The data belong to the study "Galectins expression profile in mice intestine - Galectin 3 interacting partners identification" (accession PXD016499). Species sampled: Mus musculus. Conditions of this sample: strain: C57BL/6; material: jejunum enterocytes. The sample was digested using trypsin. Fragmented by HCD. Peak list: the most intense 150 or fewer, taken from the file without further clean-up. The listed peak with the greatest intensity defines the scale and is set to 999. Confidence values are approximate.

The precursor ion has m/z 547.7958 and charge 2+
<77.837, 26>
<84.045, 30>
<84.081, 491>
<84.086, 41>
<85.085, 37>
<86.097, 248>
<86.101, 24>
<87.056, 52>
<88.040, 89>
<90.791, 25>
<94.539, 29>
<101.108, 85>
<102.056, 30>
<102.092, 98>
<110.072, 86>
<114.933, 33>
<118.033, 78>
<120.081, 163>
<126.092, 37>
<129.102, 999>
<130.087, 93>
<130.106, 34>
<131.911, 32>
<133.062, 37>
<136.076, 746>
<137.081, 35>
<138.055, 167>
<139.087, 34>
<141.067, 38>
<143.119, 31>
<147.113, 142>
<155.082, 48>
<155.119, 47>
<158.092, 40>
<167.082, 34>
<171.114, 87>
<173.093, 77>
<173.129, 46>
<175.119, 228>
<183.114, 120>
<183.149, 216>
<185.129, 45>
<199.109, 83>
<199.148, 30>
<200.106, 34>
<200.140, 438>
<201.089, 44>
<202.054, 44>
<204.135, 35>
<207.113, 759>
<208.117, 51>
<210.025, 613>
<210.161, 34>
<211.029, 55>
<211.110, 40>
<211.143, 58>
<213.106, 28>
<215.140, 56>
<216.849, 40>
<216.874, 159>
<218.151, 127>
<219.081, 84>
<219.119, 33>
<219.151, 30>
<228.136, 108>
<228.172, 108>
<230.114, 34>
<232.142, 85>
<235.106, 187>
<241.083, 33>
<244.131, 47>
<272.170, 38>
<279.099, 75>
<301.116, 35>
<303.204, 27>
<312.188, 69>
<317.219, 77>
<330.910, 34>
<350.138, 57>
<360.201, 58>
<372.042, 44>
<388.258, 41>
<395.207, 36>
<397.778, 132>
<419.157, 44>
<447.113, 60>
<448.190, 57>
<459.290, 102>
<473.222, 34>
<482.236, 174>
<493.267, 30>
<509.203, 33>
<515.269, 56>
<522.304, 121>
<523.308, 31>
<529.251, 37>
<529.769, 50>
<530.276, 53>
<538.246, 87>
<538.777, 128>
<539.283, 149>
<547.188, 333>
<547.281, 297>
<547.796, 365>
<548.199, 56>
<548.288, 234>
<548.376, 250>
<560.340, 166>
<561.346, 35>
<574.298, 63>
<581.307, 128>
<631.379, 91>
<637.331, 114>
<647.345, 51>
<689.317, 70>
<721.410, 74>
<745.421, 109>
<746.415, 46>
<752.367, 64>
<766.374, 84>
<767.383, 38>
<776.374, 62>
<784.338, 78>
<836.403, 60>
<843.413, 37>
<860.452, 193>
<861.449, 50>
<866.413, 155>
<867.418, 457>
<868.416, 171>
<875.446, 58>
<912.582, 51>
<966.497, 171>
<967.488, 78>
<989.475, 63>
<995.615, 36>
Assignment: KVTEDSFIR [almost certain]
Modified residues: none
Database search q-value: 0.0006
Protein match: 2',5'-phosphodiesterase 12 (Pde12, Q3TIU4)
Position in protein: 287-295
Protein's organism: Mus musculus
Peak identities: 175.119: y1; 522.304: y4; 637.331: y5; 766.374: y6; 867.418: y7; 966.497: y8; 228.172: b2; 158.092: y1-NH3; 210.161: b2-H2O; 211.143: b2-NH3; 312.188: b3-NH3; 101.108: a1; 539.283: p-NH3^2+; 547.796: p^2+; 84.045: immonium E-H2O; 84.081: immonium K-NH3; 86.097: immonium L/I; 88.040: immonium D; 102.056: immonium E; 120.081: immonium F; 85.085: immonium K-NH3 iso1; 523.308: y4 iso1; 767.383: y6 iso1; 868.416: y7 iso1